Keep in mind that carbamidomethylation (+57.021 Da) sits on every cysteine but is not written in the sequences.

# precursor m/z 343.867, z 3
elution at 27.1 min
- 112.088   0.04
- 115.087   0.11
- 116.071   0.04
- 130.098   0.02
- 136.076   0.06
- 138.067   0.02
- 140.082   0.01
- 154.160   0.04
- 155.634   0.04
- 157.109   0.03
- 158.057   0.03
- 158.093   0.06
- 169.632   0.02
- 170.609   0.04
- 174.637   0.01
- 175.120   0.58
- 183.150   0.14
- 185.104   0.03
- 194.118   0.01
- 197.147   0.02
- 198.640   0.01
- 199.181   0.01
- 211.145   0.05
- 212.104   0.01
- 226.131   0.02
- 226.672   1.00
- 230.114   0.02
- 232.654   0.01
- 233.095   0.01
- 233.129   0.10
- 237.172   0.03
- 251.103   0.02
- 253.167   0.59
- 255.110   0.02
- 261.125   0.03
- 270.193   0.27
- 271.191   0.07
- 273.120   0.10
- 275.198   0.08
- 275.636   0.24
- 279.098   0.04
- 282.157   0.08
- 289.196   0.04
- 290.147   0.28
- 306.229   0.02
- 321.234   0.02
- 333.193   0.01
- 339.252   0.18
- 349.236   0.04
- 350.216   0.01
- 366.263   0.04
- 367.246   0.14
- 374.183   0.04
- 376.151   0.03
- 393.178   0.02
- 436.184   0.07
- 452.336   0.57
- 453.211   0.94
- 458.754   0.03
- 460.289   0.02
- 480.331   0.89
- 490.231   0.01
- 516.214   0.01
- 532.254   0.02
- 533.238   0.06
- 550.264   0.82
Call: LRPLPYDR
Confidence in the match: 99%
Other possibilities: none
Matched intensity: 76%
Protein match: Kelch-like protein 34 (KLHL34, Q8N239)
Residues: 554-561
Species: Homo sapiens
Precursor neutral mass: 1028.579 Da
Ions assigned:
112.088  imm(R-NH3)
136.076  imm(Y)
157.109  y1-H2O
158.093  y1-NH3
175.120  y1
183.150  internal PL-CO
211.145  internal PL
233.129  internal PY-CO
251.103  internal YD-CO
253.167  b2-NH3
261.125  internal PY
270.193  b2
273.120  y2-NH3
275.636  y4^2
279.098  internal YD
289.196  b5^2
290.147  y2
339.252  a3
349.236  b3-H2O
350.216  b3-NH3
367.246  b3
376.151  internal PYD
436.184  y3-NH3
452.336  a4
453.211  y3
458.754  y7^2
480.331  b4
532.254  y4-H2O
533.238  y4-NH3
550.264  y4

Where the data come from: organism=Homo sapiens. The protease here was trypsin. Fragmentation by HCD.